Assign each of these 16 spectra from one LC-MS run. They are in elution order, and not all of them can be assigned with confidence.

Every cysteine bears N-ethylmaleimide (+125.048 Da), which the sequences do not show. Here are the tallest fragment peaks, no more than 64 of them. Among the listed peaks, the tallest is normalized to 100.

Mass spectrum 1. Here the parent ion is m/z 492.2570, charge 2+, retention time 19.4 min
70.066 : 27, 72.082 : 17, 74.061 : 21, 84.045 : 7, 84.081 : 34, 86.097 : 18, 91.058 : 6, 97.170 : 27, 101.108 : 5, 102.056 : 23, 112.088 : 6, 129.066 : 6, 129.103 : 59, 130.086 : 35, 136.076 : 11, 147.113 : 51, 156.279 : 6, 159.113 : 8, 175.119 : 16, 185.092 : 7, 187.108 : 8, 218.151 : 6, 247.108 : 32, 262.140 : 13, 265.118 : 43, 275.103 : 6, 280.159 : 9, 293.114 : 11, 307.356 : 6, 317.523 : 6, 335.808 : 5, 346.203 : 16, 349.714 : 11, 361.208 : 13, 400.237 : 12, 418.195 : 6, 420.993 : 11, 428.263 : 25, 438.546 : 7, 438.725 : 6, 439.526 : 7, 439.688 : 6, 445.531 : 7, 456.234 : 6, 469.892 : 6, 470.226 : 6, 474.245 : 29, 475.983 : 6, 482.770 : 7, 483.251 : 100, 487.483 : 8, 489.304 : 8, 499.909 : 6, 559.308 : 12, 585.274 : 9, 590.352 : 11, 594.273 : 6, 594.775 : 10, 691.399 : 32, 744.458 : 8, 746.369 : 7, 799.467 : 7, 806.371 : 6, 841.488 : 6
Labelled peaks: imm. V (72.082), imm. T (74.061), imm. E-H2O (84.045), imm. K-NH3 (84.081), imm. K (101.108), a1 (102.056), y1-H2O (129.103), y1-NH3 (130.086), imm. Y (136.076), y1 (147.113), y2 (262.140), a2 (265.118), b2-H2O (275.103), b2 (293.114), y6++ (346.203), y3 (361.208), precursor-H2O++ (483.251), y4 (489.304), y5 (590.352), y6 (691.399)
Putative peptide: EYTTKVDK
Match confidence: fairly high
Lower-ranked matches: nothing close
Mods: none
Explained intensity: 54%
Backbone bonds with an ion: 6 of 7
Taxon: Drosophila melanogaster

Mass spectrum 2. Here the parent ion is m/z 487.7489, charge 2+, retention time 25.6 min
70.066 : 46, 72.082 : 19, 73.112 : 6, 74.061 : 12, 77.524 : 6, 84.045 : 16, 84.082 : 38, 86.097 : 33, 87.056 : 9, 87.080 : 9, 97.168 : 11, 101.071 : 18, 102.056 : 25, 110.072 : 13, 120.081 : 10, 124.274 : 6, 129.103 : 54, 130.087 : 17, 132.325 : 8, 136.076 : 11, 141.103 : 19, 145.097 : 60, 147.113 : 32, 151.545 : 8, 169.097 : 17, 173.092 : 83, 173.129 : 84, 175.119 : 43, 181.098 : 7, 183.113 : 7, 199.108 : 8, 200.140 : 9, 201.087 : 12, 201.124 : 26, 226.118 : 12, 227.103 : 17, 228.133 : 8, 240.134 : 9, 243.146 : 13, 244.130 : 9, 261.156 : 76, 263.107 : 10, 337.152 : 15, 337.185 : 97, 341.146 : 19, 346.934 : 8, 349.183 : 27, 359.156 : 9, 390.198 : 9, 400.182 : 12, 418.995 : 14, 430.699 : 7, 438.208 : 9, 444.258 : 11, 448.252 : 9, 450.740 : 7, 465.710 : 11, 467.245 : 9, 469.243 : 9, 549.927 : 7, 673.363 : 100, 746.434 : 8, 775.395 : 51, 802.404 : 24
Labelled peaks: imm. P (70.066), imm. V (72.082), a1 (74.061), imm. E-H2O (84.045), imm. Q (101.071), imm. E (102.056), a2 (145.097), b2 (173.092), y1 (175.119), y6++ (337.185), y3 (349.183), y4 (448.252), y6 (673.363), y7 (802.404)
Putative peptide: TAEPQVSSR
Match confidence: medium
Lower-ranked matches: nothing close

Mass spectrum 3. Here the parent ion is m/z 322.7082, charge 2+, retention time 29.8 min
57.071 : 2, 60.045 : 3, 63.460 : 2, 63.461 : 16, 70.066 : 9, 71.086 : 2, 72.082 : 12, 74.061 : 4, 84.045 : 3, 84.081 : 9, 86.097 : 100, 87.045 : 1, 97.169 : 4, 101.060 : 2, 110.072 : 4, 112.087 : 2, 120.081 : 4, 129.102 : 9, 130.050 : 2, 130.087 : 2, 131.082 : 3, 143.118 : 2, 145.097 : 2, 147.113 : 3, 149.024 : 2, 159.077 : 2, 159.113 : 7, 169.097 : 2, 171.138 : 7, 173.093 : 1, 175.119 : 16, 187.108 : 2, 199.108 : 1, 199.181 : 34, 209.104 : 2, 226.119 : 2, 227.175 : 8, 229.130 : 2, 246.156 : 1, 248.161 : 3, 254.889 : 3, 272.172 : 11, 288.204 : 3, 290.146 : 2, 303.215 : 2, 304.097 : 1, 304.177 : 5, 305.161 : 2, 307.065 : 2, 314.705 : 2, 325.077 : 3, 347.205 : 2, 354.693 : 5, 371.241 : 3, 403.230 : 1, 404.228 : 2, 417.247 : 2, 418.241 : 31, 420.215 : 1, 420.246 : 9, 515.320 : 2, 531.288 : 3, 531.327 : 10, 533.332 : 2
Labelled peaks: -
Putative peptide: unassigned

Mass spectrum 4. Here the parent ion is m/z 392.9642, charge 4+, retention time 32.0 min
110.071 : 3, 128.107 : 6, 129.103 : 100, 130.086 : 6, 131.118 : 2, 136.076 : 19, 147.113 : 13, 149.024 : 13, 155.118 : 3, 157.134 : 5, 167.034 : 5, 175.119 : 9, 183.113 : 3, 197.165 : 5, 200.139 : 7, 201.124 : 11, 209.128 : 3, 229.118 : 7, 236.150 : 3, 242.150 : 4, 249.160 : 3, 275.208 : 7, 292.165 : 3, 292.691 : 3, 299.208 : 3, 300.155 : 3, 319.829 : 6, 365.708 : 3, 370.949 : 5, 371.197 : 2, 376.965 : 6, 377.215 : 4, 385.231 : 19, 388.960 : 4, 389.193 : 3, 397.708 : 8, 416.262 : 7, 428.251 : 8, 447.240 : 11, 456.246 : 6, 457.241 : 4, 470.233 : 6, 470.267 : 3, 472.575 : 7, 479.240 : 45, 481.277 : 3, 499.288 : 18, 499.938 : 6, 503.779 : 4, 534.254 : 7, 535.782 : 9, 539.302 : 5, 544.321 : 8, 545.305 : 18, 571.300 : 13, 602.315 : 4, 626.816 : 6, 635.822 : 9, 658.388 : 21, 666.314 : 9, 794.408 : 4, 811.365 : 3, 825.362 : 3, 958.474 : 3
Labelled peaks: -
Putative peptide: no confident match

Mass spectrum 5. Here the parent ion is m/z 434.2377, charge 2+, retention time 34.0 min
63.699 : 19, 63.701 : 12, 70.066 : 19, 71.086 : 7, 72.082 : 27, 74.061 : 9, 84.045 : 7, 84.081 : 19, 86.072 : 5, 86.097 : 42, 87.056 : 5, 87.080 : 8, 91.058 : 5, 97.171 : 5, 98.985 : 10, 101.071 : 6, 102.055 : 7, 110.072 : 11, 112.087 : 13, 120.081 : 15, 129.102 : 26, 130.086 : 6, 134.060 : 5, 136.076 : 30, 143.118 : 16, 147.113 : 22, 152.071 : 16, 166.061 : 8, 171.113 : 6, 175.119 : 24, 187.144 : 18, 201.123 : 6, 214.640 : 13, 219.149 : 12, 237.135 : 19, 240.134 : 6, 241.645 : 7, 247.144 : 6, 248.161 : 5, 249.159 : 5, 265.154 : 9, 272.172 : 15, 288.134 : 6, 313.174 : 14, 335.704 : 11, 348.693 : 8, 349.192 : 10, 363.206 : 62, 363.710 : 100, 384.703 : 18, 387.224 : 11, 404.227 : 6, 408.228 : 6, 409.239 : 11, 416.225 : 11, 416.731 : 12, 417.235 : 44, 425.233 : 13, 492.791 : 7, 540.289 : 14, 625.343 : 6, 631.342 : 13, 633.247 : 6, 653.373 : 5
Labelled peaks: -
Putative peptide: no peptide assigned

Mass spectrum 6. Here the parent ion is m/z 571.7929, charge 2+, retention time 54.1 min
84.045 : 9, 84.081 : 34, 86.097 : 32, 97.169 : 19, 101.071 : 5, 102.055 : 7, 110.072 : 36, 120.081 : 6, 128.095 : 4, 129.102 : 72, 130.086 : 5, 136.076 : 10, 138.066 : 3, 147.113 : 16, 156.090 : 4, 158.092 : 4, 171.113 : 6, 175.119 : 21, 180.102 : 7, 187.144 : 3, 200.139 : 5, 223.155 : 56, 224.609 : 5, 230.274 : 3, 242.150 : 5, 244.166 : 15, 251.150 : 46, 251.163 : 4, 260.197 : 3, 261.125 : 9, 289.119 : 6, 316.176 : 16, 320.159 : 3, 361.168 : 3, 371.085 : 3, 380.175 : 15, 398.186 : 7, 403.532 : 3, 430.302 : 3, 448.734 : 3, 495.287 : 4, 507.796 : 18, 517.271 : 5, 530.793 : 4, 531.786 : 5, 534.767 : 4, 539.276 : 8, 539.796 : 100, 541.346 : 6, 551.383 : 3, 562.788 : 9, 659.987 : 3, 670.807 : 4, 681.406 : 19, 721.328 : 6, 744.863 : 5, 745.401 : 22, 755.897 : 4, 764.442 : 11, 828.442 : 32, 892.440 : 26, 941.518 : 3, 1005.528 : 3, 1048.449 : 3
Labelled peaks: imm. L/I (86.097), imm. H (110.072), y1-NH3 (158.092), y1 (175.119), a2 (223.155), b2 (251.150), y5++ (251.163), b3-H2O (380.175), b3 (398.186), precursor-CH4SO++ (539.796), precursor-H2O++ (562.788), y7-CH4SO (681.406), y7 (745.401), y8-CH4SO (828.442), y8 (892.440), y9-CH4SO (941.518), y9 (1005.528)
Putative peptide: HIM(ox)PM(ox)ALAAR
Match confidence: medium
Lower-ranked matches: nothing close

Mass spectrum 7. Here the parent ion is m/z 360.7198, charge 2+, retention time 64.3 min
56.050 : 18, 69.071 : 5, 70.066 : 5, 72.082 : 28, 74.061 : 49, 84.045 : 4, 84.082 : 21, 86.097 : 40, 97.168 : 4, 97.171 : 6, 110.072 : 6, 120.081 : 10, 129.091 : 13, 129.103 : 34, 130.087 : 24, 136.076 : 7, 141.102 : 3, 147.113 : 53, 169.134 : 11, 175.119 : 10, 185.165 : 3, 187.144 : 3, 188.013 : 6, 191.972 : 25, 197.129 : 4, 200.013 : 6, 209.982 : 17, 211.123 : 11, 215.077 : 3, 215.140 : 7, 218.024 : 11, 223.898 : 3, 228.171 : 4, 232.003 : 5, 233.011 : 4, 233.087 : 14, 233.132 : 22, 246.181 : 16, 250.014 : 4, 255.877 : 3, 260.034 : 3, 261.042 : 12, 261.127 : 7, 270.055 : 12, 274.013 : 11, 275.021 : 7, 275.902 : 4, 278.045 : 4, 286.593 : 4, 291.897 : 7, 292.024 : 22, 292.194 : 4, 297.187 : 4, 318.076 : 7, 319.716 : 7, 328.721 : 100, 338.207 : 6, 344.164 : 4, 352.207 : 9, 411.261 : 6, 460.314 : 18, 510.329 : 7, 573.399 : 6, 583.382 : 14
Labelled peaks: -
Putative peptide: unknown

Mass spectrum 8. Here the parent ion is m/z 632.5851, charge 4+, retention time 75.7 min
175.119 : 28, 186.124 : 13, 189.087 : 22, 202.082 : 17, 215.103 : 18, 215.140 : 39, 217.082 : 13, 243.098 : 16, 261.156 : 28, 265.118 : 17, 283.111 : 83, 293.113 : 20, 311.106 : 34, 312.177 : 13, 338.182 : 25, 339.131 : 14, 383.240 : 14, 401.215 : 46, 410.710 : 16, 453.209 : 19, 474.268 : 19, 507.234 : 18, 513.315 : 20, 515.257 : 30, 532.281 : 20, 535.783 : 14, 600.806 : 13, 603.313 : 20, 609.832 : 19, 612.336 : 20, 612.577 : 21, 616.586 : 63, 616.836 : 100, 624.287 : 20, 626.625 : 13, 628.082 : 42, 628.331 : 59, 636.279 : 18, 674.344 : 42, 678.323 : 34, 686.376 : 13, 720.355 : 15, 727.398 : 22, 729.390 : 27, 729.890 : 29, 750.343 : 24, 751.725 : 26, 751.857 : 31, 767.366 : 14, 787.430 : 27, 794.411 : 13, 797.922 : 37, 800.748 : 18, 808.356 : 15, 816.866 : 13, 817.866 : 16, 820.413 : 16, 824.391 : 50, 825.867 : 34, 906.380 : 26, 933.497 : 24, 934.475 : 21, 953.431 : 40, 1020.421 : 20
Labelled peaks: LHS internal (338.182), b6++ (410.710), y8++ (513.315), y13+++ (532.281), b8++ (535.783), precursor-CH4SO++++ (616.586), precursor-CH4SO++++ isotope (616.836), precursor-H2O++++ (628.082), precursor-NH3++++ (628.331), b5-H2O (674.344), y12++ (729.390), y12++ isotope (729.890), b18+++ (751.725), b12++ (751.857), b19+++ (794.411), y13++ (797.922), b6 (820.413), b7 (933.497)
Putative peptide: M(ox)RFQLQLHSTEDQKRPIQQK
Match confidence: low
Lower-ranked matches: nothing close

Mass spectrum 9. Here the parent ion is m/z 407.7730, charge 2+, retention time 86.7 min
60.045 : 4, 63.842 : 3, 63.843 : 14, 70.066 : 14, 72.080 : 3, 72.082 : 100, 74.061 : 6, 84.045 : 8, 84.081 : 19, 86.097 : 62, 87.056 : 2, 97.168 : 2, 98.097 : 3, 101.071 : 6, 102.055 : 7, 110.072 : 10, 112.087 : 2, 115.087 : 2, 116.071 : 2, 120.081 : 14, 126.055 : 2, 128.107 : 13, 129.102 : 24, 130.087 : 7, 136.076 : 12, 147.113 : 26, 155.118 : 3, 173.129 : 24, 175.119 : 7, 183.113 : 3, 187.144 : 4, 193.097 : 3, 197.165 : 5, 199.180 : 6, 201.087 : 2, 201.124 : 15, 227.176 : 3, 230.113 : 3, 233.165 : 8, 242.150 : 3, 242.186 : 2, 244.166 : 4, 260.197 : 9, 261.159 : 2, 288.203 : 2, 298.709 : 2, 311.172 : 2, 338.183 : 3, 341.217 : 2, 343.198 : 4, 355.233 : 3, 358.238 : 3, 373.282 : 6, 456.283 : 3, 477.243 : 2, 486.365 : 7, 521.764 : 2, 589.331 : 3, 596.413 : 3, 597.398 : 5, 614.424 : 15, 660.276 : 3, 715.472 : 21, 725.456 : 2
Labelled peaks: imm. V (72.082), imm. T (74.061), imm. Q-NH3 (84.045), imm. K-NH3 (84.081), imm. L/I (86.097), imm. Q (101.071), y1-H2O (129.102), y1-NH3 (130.087), y1 (147.113), a2 (173.129), b2-H2O (183.113), IL-CO internal (199.180), b2 (201.124), IL internal (227.176), TQ internal (230.113), QI internal (242.150), y2-H2O (242.186), y2 (260.197), b3-H2O (311.172), TQI internal (343.198), QIL internal (355.233), y6++ (358.238), y3 (373.282), TQIL internal (456.283), y4 (486.365), y5-NH3 (597.398), y5 (614.424), y6 (715.472)
Putative peptide: VTQILLK
Match confidence: fairly high
Lower-ranked matches: nothing close
Mods: none
Explained intensity: 70%
Backbone bonds with an ion: 6 of 6

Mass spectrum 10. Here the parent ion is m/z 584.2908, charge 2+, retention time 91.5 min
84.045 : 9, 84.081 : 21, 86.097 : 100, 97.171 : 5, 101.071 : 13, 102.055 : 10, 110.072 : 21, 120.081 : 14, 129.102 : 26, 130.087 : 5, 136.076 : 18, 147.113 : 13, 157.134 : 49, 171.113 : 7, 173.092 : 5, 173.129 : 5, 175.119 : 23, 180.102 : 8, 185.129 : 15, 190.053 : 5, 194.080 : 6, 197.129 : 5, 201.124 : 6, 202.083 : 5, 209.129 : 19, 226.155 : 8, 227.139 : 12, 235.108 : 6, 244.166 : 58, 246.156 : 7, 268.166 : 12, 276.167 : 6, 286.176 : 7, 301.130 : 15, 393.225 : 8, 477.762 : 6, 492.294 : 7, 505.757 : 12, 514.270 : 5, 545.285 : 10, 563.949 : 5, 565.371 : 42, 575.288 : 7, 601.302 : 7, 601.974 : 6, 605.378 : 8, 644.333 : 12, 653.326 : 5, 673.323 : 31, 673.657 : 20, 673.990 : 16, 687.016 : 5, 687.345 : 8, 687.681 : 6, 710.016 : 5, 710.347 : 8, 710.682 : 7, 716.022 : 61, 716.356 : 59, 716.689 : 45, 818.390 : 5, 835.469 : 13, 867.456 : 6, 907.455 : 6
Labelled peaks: -
Putative peptide: no reliable match

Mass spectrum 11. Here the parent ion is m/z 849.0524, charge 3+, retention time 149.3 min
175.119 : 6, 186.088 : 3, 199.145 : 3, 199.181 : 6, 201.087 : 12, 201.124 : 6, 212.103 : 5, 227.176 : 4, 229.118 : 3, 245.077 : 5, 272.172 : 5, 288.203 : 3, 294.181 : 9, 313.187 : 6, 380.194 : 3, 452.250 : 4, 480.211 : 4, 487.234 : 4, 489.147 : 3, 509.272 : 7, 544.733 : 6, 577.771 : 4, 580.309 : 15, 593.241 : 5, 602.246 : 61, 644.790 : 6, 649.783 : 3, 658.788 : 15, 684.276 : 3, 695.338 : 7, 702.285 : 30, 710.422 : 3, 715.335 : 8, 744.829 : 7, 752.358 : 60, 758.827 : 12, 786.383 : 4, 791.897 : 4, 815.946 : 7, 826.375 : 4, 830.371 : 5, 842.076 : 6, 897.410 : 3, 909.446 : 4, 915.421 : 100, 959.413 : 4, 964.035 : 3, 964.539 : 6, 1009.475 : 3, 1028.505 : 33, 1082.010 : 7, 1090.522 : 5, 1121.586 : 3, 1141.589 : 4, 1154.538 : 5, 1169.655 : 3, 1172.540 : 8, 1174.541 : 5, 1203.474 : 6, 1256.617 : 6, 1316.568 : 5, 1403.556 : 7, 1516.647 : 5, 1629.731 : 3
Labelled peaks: -
Putative peptide: unidentified

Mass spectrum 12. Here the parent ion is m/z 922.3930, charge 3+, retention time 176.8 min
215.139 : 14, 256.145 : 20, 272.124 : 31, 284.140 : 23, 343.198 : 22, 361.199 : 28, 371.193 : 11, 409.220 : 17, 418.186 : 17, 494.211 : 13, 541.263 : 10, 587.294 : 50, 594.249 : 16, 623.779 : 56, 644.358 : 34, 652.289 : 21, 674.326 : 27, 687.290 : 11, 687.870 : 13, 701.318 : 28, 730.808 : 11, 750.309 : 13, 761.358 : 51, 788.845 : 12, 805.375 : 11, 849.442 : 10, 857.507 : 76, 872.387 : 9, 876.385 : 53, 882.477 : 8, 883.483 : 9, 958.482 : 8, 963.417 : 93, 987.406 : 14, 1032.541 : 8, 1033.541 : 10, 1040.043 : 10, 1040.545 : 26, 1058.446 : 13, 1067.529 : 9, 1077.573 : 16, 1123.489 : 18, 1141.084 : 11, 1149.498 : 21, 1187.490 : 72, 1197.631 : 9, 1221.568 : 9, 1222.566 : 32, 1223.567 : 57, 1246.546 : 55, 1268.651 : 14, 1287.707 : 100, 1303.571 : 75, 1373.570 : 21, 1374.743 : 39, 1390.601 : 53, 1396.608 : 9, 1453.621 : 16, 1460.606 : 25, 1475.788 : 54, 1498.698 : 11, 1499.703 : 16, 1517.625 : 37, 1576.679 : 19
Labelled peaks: -
Putative peptide: none found
Part of the spectrum fits: M(ox)RNPWGNDAEWSGPWSDSSPEWR/3 at m/z 921.73, with y2 (361.199), b3 (418.186), y4 (587.294), y5 (674.326), b5 (701.318), y6 (761.358), b7 (872.387), y7 (876.385), y8 (963.417), b8 (987.406), b9 (1058.446), y9 (1149.498), b10 (1187.490), y10 (1246.546), y11 (1303.571), b11 (1373.570), y12 (1390.601), b12 (1460.606), b13 (1517.625), y13 (1576.679)

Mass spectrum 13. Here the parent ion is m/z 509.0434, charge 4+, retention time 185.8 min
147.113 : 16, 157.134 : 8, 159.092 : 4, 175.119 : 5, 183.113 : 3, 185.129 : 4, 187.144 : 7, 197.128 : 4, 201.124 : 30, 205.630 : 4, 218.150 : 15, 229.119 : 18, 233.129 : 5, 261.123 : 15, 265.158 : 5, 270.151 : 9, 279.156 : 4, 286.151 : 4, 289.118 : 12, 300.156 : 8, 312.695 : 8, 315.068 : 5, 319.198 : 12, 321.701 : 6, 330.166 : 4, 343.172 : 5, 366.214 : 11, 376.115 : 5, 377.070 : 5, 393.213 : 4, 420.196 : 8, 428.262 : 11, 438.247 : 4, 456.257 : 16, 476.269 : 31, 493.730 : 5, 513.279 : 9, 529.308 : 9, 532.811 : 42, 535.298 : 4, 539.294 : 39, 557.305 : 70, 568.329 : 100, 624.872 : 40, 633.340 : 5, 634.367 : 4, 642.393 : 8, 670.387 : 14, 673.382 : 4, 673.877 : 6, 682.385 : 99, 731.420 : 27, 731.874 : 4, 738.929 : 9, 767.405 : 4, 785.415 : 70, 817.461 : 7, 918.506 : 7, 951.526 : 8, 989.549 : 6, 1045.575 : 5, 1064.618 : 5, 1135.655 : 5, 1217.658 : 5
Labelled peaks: -
Putative peptide: unidentified

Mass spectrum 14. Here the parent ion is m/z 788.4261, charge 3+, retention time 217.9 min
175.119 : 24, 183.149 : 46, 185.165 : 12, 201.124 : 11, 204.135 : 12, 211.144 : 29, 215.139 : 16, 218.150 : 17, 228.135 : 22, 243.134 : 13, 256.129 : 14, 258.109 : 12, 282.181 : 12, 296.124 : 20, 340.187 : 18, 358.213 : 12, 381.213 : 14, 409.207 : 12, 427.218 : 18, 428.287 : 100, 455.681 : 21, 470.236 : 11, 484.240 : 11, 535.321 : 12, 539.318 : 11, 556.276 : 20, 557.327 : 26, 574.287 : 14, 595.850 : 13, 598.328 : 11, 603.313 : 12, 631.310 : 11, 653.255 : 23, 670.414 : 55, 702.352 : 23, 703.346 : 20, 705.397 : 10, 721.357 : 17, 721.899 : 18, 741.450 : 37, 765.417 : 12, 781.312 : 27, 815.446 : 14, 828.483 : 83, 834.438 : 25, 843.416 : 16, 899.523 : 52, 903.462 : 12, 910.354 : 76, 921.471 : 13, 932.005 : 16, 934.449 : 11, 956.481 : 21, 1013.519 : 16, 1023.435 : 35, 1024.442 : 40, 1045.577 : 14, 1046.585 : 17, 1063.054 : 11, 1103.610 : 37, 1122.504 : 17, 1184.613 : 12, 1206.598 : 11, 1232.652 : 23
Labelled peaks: PI-CO internal (183.149), y2-NH3 (201.124), PI internal (211.144), IE-CO internal (215.139), y2 (218.150), IE internal (243.134), PLA internal (282.181), b3-NH3 (296.124), PIE internal (340.187), PIF internal (358.213), b4-NH3 (409.207), SPIE internal (427.218), y4 (428.287), y5-H2O (539.318), b5-NH3 (556.276), y5 (557.327), y6 (670.414), b6-NH3 (703.346), PIFFIS internal (705.397), y14++ (721.899), y7 (741.450), y15++ (765.417), b7-H2O (815.446), y8 (828.483), y9 (899.523), b8-NH3 (903.462), y10 (1046.585), y11 (1103.610), y12 (1232.652)
Putative peptide: QSPIFFISPIEGFASALEPLAK picked at isotope +1
Match confidence: fairly high
Lower-ranked matches: nothing close
Mods: none
Explained intensity: 54%
Backbone bonds with an ion: 12 of 21

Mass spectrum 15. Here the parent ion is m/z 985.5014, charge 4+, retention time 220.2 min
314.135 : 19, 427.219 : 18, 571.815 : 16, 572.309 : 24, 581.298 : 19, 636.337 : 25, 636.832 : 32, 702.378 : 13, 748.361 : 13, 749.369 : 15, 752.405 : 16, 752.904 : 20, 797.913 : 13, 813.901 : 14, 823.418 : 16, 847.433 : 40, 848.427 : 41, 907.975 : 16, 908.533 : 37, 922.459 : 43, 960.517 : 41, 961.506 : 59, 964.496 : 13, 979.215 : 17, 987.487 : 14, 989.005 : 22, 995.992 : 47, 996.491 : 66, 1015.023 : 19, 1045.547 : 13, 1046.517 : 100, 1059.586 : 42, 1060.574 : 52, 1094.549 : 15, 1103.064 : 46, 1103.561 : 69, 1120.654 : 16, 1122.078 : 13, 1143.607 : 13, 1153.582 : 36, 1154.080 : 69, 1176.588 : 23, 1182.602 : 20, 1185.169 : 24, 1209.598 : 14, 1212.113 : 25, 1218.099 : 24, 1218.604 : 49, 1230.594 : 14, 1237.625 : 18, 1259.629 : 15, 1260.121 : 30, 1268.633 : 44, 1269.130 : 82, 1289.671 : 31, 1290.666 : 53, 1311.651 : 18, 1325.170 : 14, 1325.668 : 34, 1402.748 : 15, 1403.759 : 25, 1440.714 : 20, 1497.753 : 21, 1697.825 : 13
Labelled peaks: -
Putative peptide: no confident match
Part of the spectrum fits: KVNYENVIVTEITETLTFFAQSVESGSKLESLM(ox)SK/4 at m/z 985.26, with y5 (581.298), b6 (748.361), y7 (823.418), b7 (847.433), b8 (960.517), b9 (1059.586), y11 (1182.602), b11 (1289.671), y12 (1311.651), b12 (1402.748), y14 (1497.753)

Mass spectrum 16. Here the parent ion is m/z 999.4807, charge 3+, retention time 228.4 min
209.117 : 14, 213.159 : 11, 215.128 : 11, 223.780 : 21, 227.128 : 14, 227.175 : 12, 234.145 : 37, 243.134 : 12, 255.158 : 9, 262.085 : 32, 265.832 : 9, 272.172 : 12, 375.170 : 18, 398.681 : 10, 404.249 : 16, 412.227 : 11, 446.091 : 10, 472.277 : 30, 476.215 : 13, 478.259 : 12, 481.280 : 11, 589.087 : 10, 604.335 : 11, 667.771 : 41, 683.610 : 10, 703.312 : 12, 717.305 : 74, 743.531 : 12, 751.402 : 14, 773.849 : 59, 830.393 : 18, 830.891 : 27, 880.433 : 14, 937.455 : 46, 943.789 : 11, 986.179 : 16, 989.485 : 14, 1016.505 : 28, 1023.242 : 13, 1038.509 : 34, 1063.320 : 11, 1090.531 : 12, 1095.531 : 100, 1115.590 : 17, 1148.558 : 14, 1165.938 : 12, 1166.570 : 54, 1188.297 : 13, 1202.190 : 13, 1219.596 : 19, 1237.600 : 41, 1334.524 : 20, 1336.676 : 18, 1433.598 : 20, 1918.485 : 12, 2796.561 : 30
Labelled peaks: -
Putative peptide: none found
Part of the spectrum fits: NM(ox)ITGTSQADCAVLIVAAGTGEFEAGISK/3 at m/z 999.15, with y2 (234.145), b2 (262.085), b3 (375.170), y4 (404.249), b4 (476.215), y7 (751.402), y10 (1038.509), y11 (1095.531), y12 (1166.570), y13 (1237.600), y14 (1336.676), b13 (1433.598)

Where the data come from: The biological material was derived from Drosophila melanogaster. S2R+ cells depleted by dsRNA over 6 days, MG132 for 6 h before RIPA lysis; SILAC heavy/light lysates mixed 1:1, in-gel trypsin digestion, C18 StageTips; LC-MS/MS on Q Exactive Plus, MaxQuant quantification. Sample details: strain: S2R+; material: cells; genotype: control knockdown (lacZ dsRNA). Cleaved with trypsin. Data were collected with HCD fragmentation on Q Exactive Plus.